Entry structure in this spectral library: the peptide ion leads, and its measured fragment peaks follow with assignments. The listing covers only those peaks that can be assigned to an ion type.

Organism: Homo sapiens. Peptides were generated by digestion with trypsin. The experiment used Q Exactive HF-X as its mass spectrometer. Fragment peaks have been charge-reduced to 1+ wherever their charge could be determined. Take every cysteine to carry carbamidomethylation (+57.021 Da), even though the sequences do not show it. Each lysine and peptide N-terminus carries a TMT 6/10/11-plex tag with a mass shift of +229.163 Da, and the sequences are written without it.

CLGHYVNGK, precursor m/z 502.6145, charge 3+
<peaks>
669.372 : 100 <a4>
230.171 : 93 <intact tag>
110.072 : 75 <immonium H>
560.307 : 67 <b3>
136.076 : 46 <immonium Y>
547.342 : 43 <y3>
376.277 : 36 <y1>
697.367 : 23 <b4>
433.298 : 17 <y2>
646.411 : 16 <y4>
390.202 : 15 <b1>
349.187 : 14 <b4(2+)>
362.206 : 7 <a1>
475.291 : 5 <a2>
</peaks>
Match probability: 0.99

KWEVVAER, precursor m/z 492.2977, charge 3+
<peaks>
230.171 : 100 <intact tag>
175.120 : 66 <y1>
1474.881 : 64 <parent>
902.553 : 55 <b3>
1001.621 : 37 <b4>
1100.690 : 25 <b5>
559.435 : 19 <a1>
874.557 : 14 <a3>
158.093 : 13 <y1-NH3>
159.092 : 13 <immonium W>
1171.731 : 11 <b6>
587.429 : 11 <b1>
573.337 : 11 <y5>
973.625 : 10 <a4>
112.087 : 10 <immonium R-NH3>
102.055 : 9 <immonium E>
888.459 : 9 <y7>
1072.693 : 7 <a5>
474.268 : 5 <y4>
358.173 : 5 <y3-NH3>
702.381 : 4 <y6>
</peaks>
Match probability: 0.99